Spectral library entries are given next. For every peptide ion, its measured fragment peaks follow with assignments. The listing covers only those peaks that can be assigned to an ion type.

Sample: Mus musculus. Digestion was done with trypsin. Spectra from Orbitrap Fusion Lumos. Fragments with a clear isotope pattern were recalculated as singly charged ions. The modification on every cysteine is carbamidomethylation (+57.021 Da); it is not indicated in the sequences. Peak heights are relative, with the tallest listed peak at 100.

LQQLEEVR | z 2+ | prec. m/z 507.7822
"101.071","4" (Imm-Q)
"175.119","29" (y1)
"214.155","6" (a2)
"225.123","16" (b2-NH3)
"242.150","32" (b2)
"274.188","24" (y2)
"353.182","6" (b3-NH3)
"370.208","4" (b3)
"378.207","7" (y6-H2O++)
"403.230","14" (y3)
"532.275","31" (y4)
"645.357","47" (y5)
"755.405","18" (y6-H2O)
"756.392","23" (y6-NH3)
"773.415","100" (y6)
"883.465","26" (y7-H2O)
"884.448","36" (y7-NH3)
"901.467","7" (y7)
Assignment confidence: 99%

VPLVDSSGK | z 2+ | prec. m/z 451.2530
"129.103","13" (y1-H2O)
"130.087","4" (y1-NH3)
"147.113","9" (y1)
"169.134","15" (a2)
"183.150","50" (internal-PL-CO)
"185.165","11" (internal-LV-CO)
"186.124","3" (y2-H2O)
"197.129","13" (b2)
"204.135","12" (y2)
"211.145","26" (internal-PL)
"213.160","4" (internal-LV)
"291.167","11" (y3)
"310.214","5" (b3)
"328.188","2" (internal-LVD)
"360.189","2" (y4-H2O)
"378.199","31" (y4)
"425.240","7" (internal-PLVD)
"475.216","3" (y5-H2O)
"493.227","36" (y5)
"512.270","2" (internal-PLVDS)
"574.285","4" (y6-H2O)
"592.295","93" (y6)
"687.367","3" (y7-H2O)
"705.378","75" (y7)
"802.432","100" (y8)
Assignment confidence: 99%

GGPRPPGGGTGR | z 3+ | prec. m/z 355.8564
"158.092","30" (y1-NH3)
"175.119","100" (y1)
"215.115","12" (y2-NH3)
"233.132","25" (b5++)
"368.204","24" (b4)
"390.211","15" (y4)
"419.221","13" (y9-NH3++)
"447.232","30" (y5)
"476.262","17" (y10++)
"504.255","61" (y6)
"601.307","41" (y7)
"698.358","84" (y8)
"854.465","29" (y9)
Assignment confidence: 99%

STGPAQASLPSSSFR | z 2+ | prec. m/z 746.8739
"127.086","3" (internal-GP-CO)
"155.081","6" (internal-GP)
"169.097","4" (internal-PA)
"171.076","2" (b2-H2O)
"172.107","2" (internal-AQ-CO)
"175.118","8" (y1)
"200.103","2" (internal-AQ)
"226.118","6" (internal-GPA)
"228.097","4" (b3-H2O)
"297.155","16" (internal-PAQ)
"325.150","3" (b4-H2O)
"343.163","2" (b4)
"354.178","8" (internal-GPAQ)
"368.193","4" (internal-PAQA)
"396.188","5" (b5-H2O)
"409.221","3" (y3)
"414.198","4" (b5)
"455.225","3" (internal-PAQAS)
"496.252","3" (y4)
"524.243","3" (b6-H2O)
"525.234","3" (b6-NH3)
"531.272","6" (y10-H2O++)
"542.258","4" (b6)
"583.282","3" (y5)
"595.287","2" (b7-H2O)
"615.810","3" (y12-NH3++)
"652.833","6" (y13++)
"663.316","4" (y6-NH3)
"680.337","99" (y6)
"793.420","26" (y7)
"862.440","2" (y8-H2O)
"880.453","85" (y8)
"933.480","4" (y9-H2O)
"951.491","100" (y9)
"1061.541","3" (y10-H2O)
"1062.524","11" (y10-NH3)
"1079.549","42" (y10)
"1133.560","3" (y11-NH3)
"1150.584","20" (y11)
"1247.636","17" (y12)
"1304.660","7" (y13)
Assignment confidence: 99%

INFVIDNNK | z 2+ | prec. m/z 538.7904
"120.081","50" (Imm-F)
"129.102","38" (y1-H2O)
"130.086","23" (y1-NH3)
"147.113","30" (y1)
"200.139","18" (a2)
"211.107","25" (b2-NH3)
"228.134","96" (b2)
"261.159","18" (y2)
"358.175","17" (b3-NH3)
"361.189","18" (internal-NFV)
"375.201","59" (b3)
"490.228","49" (y4)
"603.312","100" (y5)
"702.384","56" (b6)
"849.445","60" (y7)
"913.435","38" (b8-NH3)
"963.485","29" (y8)
Assignment confidence: 99%

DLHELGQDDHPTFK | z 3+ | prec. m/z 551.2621
"143.118","8" (internal-LG-CO)
"147.113","46" (y1)
"171.113","10" (internal-LG)
"181.097","9" (internal-PT-H2O)
"199.107","11" (internal-PT)
"201.123","46" (a2)
"235.119","8" (internal-HP)
"239.114","10" (internal-HE-CO)
"249.097","12" (internal-HE-H2O)
"253.093","11" (internal-DH)
"267.109","31" (internal-HE)
"294.181","30" (y2)
"315.174","12" (y5++)
"348.168","21" (b3-H2O)
"362.184","12" (internal-LHE-H2O)
"366.178","74" (b3)
"372.685","9" (y6++)
"380.194","15" (internal-LHE)
"395.230","14" (y3)
"474.271","14" (y4-H2O)
"492.282","100" (y4)
"495.221","56" (b4)
"608.305","23" (b5)
"611.334","9" (y5-H2O)
"629.340","15" (y5)
"665.323","8" (b6)
"744.368","9" (y6)
"859.393","30" (y7)
"1023.436","27" (b9)
"1044.474","51" (y9)
"1157.562","22" (y10)
"1268.599","12" (y11-H2O)
"1423.664","73" (y12)
Assignment confidence: 99%